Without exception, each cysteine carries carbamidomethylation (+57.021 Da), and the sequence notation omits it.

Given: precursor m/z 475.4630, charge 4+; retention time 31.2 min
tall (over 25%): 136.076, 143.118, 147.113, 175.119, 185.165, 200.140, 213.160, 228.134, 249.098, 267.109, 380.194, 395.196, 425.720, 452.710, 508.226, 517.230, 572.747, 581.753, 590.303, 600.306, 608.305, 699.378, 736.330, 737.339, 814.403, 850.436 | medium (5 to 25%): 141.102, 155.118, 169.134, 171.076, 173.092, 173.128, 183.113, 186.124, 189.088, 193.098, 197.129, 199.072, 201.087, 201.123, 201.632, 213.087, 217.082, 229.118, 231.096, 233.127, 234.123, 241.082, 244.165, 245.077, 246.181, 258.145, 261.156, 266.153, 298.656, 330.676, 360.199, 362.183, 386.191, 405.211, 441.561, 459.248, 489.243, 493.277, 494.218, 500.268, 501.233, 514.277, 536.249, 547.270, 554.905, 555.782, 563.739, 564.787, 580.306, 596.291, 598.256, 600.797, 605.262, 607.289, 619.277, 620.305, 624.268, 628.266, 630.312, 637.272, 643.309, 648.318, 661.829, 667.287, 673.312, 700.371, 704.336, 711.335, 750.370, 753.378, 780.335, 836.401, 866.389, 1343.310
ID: EHLLDEEEDEEEARR
Est. probability: 99%
Modifications: none
Formula: C76H119N23O34
Theoretical neutral mass: 1897.8290 Da
Mass error: -3.2 ppm
Share of listed intensity explained: 31%
Bond coverage: 12 of 14
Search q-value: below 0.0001
Source protein: WD repeat-containing protein 7 (Wdr7, Q920I9)
Protein's organism: Mus musculus
Precursor neutral mass: 1897.823 Da
Interpreted peaks: y1 at 175.119 | y3²⁺ at 201.632 | y4²⁺ at 266.153 | y5²⁺ at 330.676 | y6²⁺ at 395.196 | y7²⁺ at 452.710 | y8²⁺ at 517.230 | y9²⁺ at 581.753 | b2 at 267.109 | b3 at 380.194 | b4 at 493.277 | b5 at 608.305 | b7 at 866.389 | y4-NH3 at 514.277 | y6-H2O²⁺ at 386.191 | y8-H2O²⁺ at 508.226 | y9-H2O²⁺ at 572.747 | y10-H2O²⁺ at 637.272 | b2-H2O at 249.098 | b3-H2O at 362.183 | a5 at 580.306

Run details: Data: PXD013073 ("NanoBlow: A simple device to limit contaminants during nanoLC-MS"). Derived from Mus musculus. Experimental condition: material: brain tryptic digest; dose: 100 ng peptide injected. Enzymatic digestion was performed using trypsin. Which instrument and fragmentation? Q Exactive and HCD.